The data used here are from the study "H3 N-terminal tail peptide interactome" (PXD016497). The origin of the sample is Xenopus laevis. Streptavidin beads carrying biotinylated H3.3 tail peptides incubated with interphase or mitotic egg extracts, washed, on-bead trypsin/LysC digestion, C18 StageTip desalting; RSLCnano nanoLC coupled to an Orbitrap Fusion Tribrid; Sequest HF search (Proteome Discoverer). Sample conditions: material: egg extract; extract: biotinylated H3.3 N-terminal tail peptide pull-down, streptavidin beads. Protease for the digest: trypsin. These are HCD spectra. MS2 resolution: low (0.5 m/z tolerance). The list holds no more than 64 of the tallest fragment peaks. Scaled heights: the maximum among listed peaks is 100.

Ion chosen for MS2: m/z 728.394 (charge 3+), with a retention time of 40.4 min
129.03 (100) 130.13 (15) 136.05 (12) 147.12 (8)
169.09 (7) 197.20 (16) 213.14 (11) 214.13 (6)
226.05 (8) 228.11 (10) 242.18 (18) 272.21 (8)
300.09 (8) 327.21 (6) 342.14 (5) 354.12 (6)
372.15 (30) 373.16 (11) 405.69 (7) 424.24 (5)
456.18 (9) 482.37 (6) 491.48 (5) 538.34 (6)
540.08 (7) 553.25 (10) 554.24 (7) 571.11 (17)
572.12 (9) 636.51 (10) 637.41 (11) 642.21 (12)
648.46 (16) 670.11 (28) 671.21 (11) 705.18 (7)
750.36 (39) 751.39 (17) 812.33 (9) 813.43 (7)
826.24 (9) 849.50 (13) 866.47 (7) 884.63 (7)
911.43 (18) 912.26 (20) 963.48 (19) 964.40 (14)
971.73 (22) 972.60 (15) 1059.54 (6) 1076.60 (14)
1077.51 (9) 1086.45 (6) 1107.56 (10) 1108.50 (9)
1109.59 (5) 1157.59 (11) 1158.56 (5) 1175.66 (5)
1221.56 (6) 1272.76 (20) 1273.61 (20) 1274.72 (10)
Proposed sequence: LKPDEGGDVPVLNVSYKPQK
P(correct): 99%
Elemental formula: C98H159N25O31
Calculated monoisotopic mass: 2182.1634 Da
Intensity explained: 52%
Fragment ions:
129.03 (100)[y1-H2O] 130.13 (15)[?] 136.05 (12)[Y immonium] 147.12 (8)[y1]
169.09 (7)[?] 197.20 (16)[?] 213.14 (11)[?] 214.13 (6)[?]
226.05 (8)[?] 228.11 (10)[b4++] 242.18 (18)[b2] 272.21 (8)[?]
300.09 (8)[?] 327.21 (6)[?] 342.14 (5)[?] 354.12 (6)[y3-H2O]
372.15 (30)[y3] 373.16 (11)[?] 405.69 (7)[?] 424.24 (5)[?]
456.18 (9)[b9++] 482.37 (6)[?] 491.48 (5)[?] 538.34 (6)[?]
540.08 (7)[?] 553.25 (10)[?] 554.24 (7)[?] 571.11 (17)[?]
572.12 (9)[?] 636.51 (10)[?] 637.41 (11)[?] 642.21 (12)[?]
648.46 (16)[?] 670.11 (28)[?] 671.21 (11)[?] 705.18 (7)[?]
750.36 (39)[y6] 751.39 (17)[y6 iso1] 812.33 (9)[b8] 813.43 (7)[?]
826.24 (9)[?] 849.50 (13)[y7] 866.47 (7)[?] 884.63 (7)[?]
911.43 (18)[b9] 912.26 (20)[?] 963.48 (19)[y8] 964.40 (14)[y8 iso1]
971.73 (22)[y18++] 972.60 (15)[?] 1059.54 (6)[y9-NH3] 1076.60 (14)[y9]
1077.51 (9)[y9 iso1] 1086.45 (6)[?] 1107.56 (10)[b11] 1108.50 (9)[?]
1109.59 (5)[?] 1157.59 (11)[?] 1158.56 (5)[?] 1175.66 (5)[y10]
1221.56 (6)[?] 1272.76 (20)[y11] 1273.61 (20)[y11 iso1] 1274.72 (10)[?]